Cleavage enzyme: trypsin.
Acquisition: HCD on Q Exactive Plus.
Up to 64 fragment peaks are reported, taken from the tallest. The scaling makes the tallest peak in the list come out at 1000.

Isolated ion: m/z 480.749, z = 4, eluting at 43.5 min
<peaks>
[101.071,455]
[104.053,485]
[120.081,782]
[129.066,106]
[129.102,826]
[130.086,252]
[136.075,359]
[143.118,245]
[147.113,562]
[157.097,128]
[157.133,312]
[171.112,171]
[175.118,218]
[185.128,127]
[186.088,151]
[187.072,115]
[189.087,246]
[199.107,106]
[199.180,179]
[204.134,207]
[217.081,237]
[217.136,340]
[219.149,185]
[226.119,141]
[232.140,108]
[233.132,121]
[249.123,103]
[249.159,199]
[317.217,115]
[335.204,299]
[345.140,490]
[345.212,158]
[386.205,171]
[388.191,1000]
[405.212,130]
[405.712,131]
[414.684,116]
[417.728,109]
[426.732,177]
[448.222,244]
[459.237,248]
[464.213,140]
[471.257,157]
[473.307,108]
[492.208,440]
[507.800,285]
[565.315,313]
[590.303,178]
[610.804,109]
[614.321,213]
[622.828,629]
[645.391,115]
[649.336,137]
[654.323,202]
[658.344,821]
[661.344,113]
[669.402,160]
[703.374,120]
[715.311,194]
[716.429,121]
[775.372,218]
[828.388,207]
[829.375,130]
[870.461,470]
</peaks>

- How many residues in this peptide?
  17 amino acid residues.

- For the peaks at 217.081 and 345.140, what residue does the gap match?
  Peak-to-peak difference 128.059; matches glutamine (Q), residue mass 128.059.

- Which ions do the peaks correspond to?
  147.113 y1, 345.212 y3, 473.307 y4, 716.429 y6, 507.800 y9^2, 565.315 y10^2, 622.828 y11^2, 658.344 y12^2, 426.732 y15^4, 217.081 b2, 345.140 b3, 492.208 b4, 129.102 y1-18, 130.086 y1-17, 649.336 y12-18^2, 189.087 a2, 464.213 a4, 101.071 immonium Q, 120.081 immonium F

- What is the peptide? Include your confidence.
  1. SEQFLADDGQIKDKPTK [high, 99%]